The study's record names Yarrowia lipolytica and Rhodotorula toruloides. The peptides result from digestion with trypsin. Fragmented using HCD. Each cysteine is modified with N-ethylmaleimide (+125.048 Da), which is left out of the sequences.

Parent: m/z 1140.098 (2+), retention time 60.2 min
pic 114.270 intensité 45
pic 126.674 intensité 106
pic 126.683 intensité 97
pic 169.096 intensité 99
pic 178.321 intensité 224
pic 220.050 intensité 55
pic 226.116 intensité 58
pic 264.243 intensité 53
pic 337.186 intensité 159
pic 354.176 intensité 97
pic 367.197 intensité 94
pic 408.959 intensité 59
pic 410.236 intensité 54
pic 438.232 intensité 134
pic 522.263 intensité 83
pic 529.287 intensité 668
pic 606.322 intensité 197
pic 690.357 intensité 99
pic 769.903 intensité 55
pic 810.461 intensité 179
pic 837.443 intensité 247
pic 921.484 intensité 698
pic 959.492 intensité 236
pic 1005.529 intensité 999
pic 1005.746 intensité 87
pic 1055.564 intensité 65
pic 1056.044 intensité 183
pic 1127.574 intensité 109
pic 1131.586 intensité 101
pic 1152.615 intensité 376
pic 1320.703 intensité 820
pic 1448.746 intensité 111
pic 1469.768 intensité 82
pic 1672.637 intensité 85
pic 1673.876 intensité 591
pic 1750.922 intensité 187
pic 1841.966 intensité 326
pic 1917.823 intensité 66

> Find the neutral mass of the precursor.
Using (m/z − 1.00728) × 2, the mass is 2278.181 Da.

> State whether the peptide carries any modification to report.
None.

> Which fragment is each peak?
b2 169.096
internal-PQ 226.116
internal-PAPA 337.186
internal-PQQ 354.176
b4 367.197
a5 410.236
b5 438.232
internal-PAPQQ 522.263
y4 529.287
b7 606.322
y7 810.461
y16^2 837.443
y18^2 921.484
b10 959.492
y20^2 1005.529
y10 1055.564
y21^2 1056.044
b12 1127.574
precursor-NH3^2 1131.586
y11 1152.615
y13 1320.703
y14 1448.746
y16 1673.876
b19 1750.922
y18 1841.966

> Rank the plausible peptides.
APTPAPAPQQPAPSASPAIPAWR
Confidence: 0.99
Not ruled out: n/a